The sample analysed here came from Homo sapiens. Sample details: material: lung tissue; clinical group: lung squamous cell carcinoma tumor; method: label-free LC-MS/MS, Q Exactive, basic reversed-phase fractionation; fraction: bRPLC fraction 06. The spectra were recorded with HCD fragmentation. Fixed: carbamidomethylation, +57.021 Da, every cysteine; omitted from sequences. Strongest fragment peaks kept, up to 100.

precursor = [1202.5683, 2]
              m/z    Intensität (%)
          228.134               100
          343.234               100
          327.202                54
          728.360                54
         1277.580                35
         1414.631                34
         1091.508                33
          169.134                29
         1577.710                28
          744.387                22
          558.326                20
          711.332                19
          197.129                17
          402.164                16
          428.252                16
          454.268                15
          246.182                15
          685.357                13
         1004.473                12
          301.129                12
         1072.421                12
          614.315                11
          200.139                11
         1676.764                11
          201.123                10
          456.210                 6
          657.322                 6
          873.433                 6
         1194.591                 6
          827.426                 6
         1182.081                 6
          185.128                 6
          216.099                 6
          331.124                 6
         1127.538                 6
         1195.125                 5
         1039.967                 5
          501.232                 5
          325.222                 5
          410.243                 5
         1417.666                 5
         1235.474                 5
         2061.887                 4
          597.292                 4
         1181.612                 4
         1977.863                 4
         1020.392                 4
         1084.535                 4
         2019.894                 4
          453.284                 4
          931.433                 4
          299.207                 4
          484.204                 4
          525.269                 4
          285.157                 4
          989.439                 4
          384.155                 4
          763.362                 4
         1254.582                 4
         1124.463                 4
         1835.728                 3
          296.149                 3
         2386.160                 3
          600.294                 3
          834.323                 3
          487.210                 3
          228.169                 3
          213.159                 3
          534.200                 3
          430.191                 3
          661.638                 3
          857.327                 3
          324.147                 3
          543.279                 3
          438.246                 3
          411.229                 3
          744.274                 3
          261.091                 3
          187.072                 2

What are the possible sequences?
[Carbamyl]-ALVTDNAVYHWSMEGESQPVK
Assignment confidence: 99%
Lower-ranked matches: none found

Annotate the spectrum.
228.134,b2
343.234,y3
327.202,b3
728.360,b7
1277.580,y11
1414.631,y12
1091.508,y10
169.134,int. PV-CO
1577.710,y13
744.387,y7
558.326,y5
711.332,b7-NH3
197.129,int. PV
402.164,int. TDNA
428.252,b4
454.268,y4-NH3
246.182,y2
1004.473,y9
301.129,int. YH
200.139,a2
1676.764,y14
201.123,int. VT
657.322,b6
873.433,y8
827.426,b8
216.099,int. SQ
331.124,int. TDN
1127.538,b10
325.222,y3-H2O
410.243,b4-H2O
2061.887,b18
453.284,y4-H2O
931.433,y16^2+
299.207,a3
525.269,b5-H2O
285.157,int. NAV
296.149,int. HW-CO
487.210,int. YHW
228.169,y2-H2O
213.159,int. LV
534.200,int. WSME
430.191,int. VTDN
324.147,int. HW
543.279,b5
261.091,int. ME
187.072,int. EG

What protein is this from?
Clathrin heavy chain 1 (CLTC, Q00610), residues 120 to 140.

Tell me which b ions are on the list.
b2, b3, b4, b5, b6, b7, b8, b10 and b18.

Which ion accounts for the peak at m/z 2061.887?
m/z 2061.887 is due to b18, that is, the first 18 residues (ALVTDNAVYHWSMEGESQ), charge 1+.